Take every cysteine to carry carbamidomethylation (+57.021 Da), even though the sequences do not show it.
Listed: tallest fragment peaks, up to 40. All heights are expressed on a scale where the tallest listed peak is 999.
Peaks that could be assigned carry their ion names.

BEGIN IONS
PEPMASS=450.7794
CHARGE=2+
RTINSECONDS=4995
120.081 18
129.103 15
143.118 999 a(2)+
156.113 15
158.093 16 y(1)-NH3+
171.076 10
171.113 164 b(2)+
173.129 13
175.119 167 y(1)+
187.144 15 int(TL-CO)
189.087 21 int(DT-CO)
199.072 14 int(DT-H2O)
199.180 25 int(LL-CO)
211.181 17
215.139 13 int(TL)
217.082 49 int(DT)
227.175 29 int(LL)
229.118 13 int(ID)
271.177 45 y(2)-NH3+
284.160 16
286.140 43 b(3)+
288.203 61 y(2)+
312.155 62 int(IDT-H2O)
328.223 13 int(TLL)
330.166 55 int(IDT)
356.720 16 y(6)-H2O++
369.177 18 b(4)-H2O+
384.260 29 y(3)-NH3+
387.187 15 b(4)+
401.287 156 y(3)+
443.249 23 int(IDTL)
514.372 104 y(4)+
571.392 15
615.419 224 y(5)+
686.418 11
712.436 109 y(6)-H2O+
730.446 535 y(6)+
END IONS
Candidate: GIDTLLIR
Confidence: near certain
Mods: none | Calculated monoisotopic mass: 899.5440 Da | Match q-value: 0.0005 | Neutral mass: 899.544 Da | Order not shown by the fragments: G1-I2

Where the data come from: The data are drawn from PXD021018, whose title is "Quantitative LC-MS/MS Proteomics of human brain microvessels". The sample was taken from Homo sapiens. The digesting enzyme was trypsin. Spectra were acquired by HCD fragmentation; the instrument was Q Exactive HF.